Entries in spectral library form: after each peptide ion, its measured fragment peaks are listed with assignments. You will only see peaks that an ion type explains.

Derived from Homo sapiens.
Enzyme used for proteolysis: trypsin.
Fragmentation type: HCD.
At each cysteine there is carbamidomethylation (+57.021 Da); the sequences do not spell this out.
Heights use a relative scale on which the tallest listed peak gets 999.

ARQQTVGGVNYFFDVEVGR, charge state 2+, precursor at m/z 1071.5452
```
m/z 112.087 (I=37) <imm R-NH3>
m/z 120.081 (I=24) <imm F>
m/z 136.076 (I=33) <imm Y>
m/z 158.092 (I=27) <y1-NH3>
m/z 175.119 (I=138) <y1>
m/z 211.119 (I=112) <b2-NH3>
m/z 215.114 (I=38) <y2-NH3>
m/z 228.146 (I=89) <b2>
m/z 232.141 (I=82) <y2>
m/z 257.124 (I=24) <internal QQ>
m/z 314.182 (I=55) <y3-NH3>
m/z 331.209 (I=281) <y3>
m/z 339.179 (I=34) <b3-NH3>
m/z 344.146 (I=26) <internal DVE>
m/z 356.204 (I=37) <b3>
m/z 410.171 (I=24) <internal FFD>
m/z 460.251 (I=62) <y4>
m/z 484.263 (I=32) <b4>
m/z 559.320 (I=999) <y5>
m/z 568.285 (I=29) <b5-NH3>
m/z 585.310 (I=27) <b5>
m/z 587.802 (I=55) <b11^2+>
m/z 656.386 (I=23) <a6>
m/z 661.337 (I=25) <b12^2+>
m/z 674.346 (I=61) <y6>
m/z 684.381 (I=56) <b6>
m/z 741.400 (I=30) <b7>
m/z 792.382 (I=35) <b14^2+>
m/z 798.421 (I=28) <b8>
m/z 821.417 (I=51) <y7>
m/z 897.493 (I=59) <b9>
m/z 968.488 (I=57) <y8>
m/z 1011.531 (I=73) <b10>
m/z 1027.513 (I=25) <y18-NH3^2+>
m/z 1062.536 (I=105) <prec-H2O^2+>
m/z 1063.031 (I=294) <prec-NH3^2+>
m/z 1131.547 (I=50) <y9>
m/z 1146.598 (I=37) <a11>
m/z 1174.596 (I=55) <b11>
m/z 1245.591 (I=90) <y10>
m/z 1321.663 (I=52) <b12>
m/z 1401.682 (I=60) <y12>
m/z 1440.733 (I=24) <a13>
m/z 1458.701 (I=223) <y13>
m/z 1468.743 (I=40) <b13>
m/z 1557.774 (I=83) <y14>
m/z 1583.760 (I=607) <b14>
m/z 1658.825 (I=68) <y15>
m/z 1682.830 (I=29) <b15>
m/z 1786.870 (I=23) <y16>
m/z 1811.872 (I=120) <b16>
m/z 1914.939 (I=36) <y17>
m/z 1967.972 (I=32) <b18>
```
Confidence: 99%